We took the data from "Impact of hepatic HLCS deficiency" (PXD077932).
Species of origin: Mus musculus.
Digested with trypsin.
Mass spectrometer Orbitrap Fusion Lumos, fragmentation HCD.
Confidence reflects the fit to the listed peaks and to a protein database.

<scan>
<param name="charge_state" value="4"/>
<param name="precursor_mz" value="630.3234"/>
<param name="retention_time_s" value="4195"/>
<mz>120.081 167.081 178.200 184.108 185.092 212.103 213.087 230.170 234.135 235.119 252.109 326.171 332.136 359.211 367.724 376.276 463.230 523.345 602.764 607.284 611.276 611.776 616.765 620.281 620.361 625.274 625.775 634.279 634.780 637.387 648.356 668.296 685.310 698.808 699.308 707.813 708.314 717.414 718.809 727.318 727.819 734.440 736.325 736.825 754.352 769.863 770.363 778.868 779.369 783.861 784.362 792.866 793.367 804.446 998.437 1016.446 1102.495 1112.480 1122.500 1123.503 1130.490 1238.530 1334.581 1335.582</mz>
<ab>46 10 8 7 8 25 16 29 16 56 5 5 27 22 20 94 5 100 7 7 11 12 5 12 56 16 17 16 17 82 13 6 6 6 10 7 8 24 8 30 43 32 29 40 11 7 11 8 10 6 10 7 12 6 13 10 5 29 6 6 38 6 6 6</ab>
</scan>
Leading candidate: HPDLSGFFDNHFGLISPNFK[+229.1629]
Est. probability: 99%
Mods: a TMT 6/10/11-plex tag on K20
Chemical formula: C116[13C]4H169N28[15N]O31
Calculated monoisotopic mass: 2517.2644 Da
Explained intensity: 86%
Backbone bonds with an ion: 14 of 19
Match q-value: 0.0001
Residues whose order the peaks leave open: H1-P2, D3-L4, S5-G6, F8-D9, I15-S16
Marked peaks: 376.276 is y1, 523.345 is y2, 637.387 is y3, 734.440 is y4, 367.724 is y4²⁺, 235.119 is b2, 463.230 is b4, 607.284 is b6, 754.352 is b7, 1016.446 is b9, 1130.490 is b10, 634.279 is b11²⁺, 707.813 is b12²⁺, 736.325 is b13²⁺, 792.866 is b14²⁺, 620.361 is y3-NH3, 717.414 is y4-NH3, 359.211 is y4-NH3²⁺, 804.446 is y5-NH3, 332.136 is b3-H2O, 998.437 is b9-H2O, 1112.480 is b10-H2O, 625.274 is b11-H2O²⁺, 698.808 is b12-H2O²⁺, 727.318 is b13-H2O²⁺, 783.861 is b14-H2O²⁺, 1102.495 is a10, 167.081 is internal-SP-H2O, 184.108 is internal-PN-CO, 185.092 is internal-SP, 212.103 is internal-PN, 213.087 is internal-PD, 252.109 is internal-NH, 326.171 is internal-PDL, 120.081 is immonium F, 230.170 is intact tag, 625.775 is b11-H2O²⁺ M+1, 634.780 is b11²⁺ M+1, 699.308 is b12-H2O²⁺ M+1, 708.314 is b12²⁺ M+1, 727.819 is b13-H2O²⁺ M+1, 736.825 is b13²⁺ M+1, 784.362 is b14-H2O²⁺ M+1, 793.367 is b14²⁺ M+1